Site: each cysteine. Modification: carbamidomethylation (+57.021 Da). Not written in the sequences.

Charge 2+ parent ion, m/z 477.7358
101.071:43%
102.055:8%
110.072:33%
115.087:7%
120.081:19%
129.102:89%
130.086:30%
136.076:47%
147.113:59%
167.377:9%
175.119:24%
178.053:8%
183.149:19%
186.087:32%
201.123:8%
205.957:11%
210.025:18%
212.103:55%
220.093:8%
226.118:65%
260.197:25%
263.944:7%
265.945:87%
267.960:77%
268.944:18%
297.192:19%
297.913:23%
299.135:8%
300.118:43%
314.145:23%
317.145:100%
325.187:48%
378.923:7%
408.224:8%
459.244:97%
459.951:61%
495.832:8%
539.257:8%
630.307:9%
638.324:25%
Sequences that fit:
#1 ANQPQVPNS	0.99
Modifications: none; Error: +0.4 ppm; Matched intensity: 22%; From protein: Endoribonuclease Dicer (Dicer1, Q8R418); Protein's organism: Mus musculus; Order taken from the database: A1-N2, P4-Q5, N8-S9
Matched peaks:
101.071:43% [Imm-Q]
102.055:8% [n/a]
110.072:33% [n/a]
115.087:7% [n/a]
120.081:19% [n/a]
129.102:89% [n/a]
130.086:30% [n/a]
136.076:47% [n/a]
147.113:59% [n/a]
167.377:9% [n/a]
175.119:24% [n/a]
178.053:8% [n/a]
183.149:19% [n/a]
186.087:32% [b2]
201.123:8% [n/a]
205.957:11% [n/a]
210.025:18% [n/a]
212.103:55% [n/a]
220.093:8% [y2]
226.118:65% [n/a]
260.197:25% [n/a]
263.944:7% [n/a]
265.945:87% [n/a]
267.960:77% [n/a]
268.944:18% [n/a]
297.192:19% [n/a]
297.913:23% [n/a]
299.135:8% [y3-H2O]
300.118:43% [y3-NH3]
314.145:23% [b3]
317.145:100% [y3]
325.187:48% [n/a]
378.923:7% [n/a]
408.224:8% [n/a]
459.244:97% [n/a]
459.951:61% [n/a]
495.832:8% [n/a]
539.257:8% [b5]
630.307:9% [n/a]
638.324:25% [b6]

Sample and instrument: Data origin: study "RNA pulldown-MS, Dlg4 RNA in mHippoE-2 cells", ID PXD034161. Organism: Mus musculus. The study seeks RNA-binding proteins that prefer m6A-modified RNA, using a biotinylated RNA bait from a known m6A site in the Dlg4 (PSD-95) mRNA 3'-UTR. Lysates of a mouse hippocampal cell line were pulled down with m6A-RNA, unmodified A-RNA or no RNA, and the eluates were compared by proteomics. Digestion enzyme: trypsin. Instrument = Q Exactive HF.